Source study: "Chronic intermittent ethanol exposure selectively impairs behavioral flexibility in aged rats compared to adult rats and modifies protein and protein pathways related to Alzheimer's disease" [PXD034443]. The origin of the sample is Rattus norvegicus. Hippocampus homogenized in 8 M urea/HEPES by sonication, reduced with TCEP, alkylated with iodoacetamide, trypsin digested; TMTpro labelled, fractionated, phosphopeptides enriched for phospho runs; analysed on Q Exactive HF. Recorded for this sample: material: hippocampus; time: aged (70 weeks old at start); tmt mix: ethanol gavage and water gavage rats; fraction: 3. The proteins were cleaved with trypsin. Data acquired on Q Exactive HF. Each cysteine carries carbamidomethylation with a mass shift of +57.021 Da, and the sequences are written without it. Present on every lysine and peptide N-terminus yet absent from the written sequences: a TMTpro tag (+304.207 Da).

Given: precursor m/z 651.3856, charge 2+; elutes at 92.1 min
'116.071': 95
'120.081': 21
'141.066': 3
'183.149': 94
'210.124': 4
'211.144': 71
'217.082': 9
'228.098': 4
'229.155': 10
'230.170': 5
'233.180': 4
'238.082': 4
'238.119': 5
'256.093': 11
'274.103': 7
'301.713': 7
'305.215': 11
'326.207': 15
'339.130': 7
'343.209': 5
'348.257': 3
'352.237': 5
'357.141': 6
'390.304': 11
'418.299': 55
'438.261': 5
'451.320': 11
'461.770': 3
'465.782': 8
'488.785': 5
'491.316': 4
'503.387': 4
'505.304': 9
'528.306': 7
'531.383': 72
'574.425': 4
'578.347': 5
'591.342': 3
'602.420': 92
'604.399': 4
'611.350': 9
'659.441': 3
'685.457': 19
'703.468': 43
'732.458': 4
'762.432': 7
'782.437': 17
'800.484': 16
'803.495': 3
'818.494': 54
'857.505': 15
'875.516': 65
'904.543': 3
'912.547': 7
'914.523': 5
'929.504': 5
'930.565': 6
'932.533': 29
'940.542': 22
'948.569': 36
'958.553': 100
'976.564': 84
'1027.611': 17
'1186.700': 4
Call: LLATN[Deamidated]GTPLP
Confidence: high, 99%
Runners-up: none close
Share of listed intensity explained: 71%
Bond coverage: 9 of 9
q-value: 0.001
What each peak is: y1 at 116.071 | y2-H2O at 211.144 | int(TN[Deamidated]) at 217.082 | y2 at 229.155 | int(TN[Deamidated]G-H2O) at 256.093 | int(TN[Deamidated]G) at 274.103 | whole tag at 305.215 | y3 at 326.207 | a1 at 390.304 | b1 at 418.299 | a2 at 503.387 | b2 at 531.383 | a3 at 574.425 | b3 at 602.420 | b4-H2O at 685.457 | b4 at 703.468 | b5-H2O at 800.484 | b5 at 818.494 | b6-H2O at 857.505 | b6 at 875.516 | a7 at 948.569 | b7-H2O at 958.553 | b7 at 976.564 | b9 at 1186.700